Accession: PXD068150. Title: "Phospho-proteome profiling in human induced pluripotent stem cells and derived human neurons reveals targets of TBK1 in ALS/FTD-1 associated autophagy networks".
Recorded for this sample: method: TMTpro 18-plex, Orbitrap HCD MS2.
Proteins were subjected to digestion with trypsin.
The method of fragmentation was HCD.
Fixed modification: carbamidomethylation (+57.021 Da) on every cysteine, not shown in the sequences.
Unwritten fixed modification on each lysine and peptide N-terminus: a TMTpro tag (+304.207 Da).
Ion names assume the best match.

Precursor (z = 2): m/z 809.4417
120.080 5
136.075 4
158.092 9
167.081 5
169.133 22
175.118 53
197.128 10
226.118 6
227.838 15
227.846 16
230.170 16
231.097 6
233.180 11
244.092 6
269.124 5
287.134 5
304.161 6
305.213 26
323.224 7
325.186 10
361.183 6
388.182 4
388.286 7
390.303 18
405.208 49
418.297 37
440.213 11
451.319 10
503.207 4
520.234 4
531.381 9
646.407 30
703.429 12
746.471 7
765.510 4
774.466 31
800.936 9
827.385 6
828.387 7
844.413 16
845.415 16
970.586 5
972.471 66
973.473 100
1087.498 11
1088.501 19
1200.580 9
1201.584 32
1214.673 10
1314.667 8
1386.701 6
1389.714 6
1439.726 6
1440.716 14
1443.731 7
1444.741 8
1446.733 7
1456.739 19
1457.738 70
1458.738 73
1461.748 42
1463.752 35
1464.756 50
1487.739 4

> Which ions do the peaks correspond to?
y1 +R 175.12, y2 +E 304.16, y3 +T 405.21, y4 +D 520.23, y7 +PVQ 844.41, y9 +GA 972.47, y10 +D 1087.50, y11 +L 1200.58, b1 +L 418.30, b2 +L 531.38, b3 +D 646.41, b4 +G 703.43, b5 +A 774.47, b7 +PV 970.59, y1-NH3 158.09, y2-NH3 287.13, y3-NH3 388.18, y4-NH3 503.21, y7-NH3 827.39, a1 390.30, a5 746.47, internal-GAP 226.12, internal-DGA 244.09, internal-PVQ 325.19, internal-PVQD 440.21, whole tag 305.21, y7 13C 845.42

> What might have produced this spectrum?
LLDGAPVQDTER - 99%

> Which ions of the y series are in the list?
y1, y2, y3, y4, y7, y9, y10 and y11.

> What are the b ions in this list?
b1, b2, b3, b4, b5 and b7.